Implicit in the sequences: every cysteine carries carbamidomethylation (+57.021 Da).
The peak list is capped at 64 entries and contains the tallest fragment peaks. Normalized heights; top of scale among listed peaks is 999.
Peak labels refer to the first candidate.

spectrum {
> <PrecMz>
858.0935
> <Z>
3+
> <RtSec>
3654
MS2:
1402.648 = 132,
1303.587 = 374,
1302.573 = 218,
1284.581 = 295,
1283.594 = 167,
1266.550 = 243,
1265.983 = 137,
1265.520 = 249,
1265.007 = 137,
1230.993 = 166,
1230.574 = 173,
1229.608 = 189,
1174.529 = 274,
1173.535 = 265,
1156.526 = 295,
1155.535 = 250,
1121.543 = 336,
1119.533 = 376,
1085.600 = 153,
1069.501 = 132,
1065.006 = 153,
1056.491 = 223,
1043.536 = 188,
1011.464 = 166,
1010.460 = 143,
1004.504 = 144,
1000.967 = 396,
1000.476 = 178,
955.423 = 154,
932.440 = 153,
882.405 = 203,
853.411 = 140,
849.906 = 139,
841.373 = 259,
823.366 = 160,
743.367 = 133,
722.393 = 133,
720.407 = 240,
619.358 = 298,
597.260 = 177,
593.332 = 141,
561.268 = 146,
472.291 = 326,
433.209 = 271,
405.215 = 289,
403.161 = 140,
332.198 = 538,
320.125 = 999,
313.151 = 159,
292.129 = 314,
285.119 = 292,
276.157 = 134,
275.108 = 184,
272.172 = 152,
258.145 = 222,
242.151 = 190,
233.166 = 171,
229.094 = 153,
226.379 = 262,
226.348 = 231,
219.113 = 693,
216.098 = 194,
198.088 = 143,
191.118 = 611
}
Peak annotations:
b2: 219.11
a2: 191.12
b3: 332.20
y9 isotope: 1174.53
y9: 1173.54
y2-H2O: 258.15
y10: 1302.57
y7: 882.41
b9: 1043.54
y16++: 1000.48
y8 isotope: 1011.46
y8: 1010.46
y5: 593.33
y2: 276.16
Likeliest peptide: AFIIQHFADKVEYQCEGFLEK (near certain, 99%)
Molecular formula: C119H174N28O34S
Calculated monoisotopic mass: 2571.2468 Da
Precursor error: +4.6 ppm
Bond coverage: 10 of 20
Protein match: Unconventional myosin-Va (MYO5A, Q9Y4I1)
Location: 547-567
Species: Homo sapiens
Order taken from the database: A1-F2, I4-Q5, H6-D9, K10-V11, C15-E16, G17-L19, E20-K21

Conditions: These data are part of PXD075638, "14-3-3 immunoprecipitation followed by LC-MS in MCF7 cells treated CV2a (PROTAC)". Species of origin: Homo sapiens. Recorded for this sample: strain: MCF7; material: cells; extract: pan-14-3-3 immunoprecipitation. The sample was digested using trypsin. Precursors were fragmented using HCD; instrument: Orbitrap Exploris 480.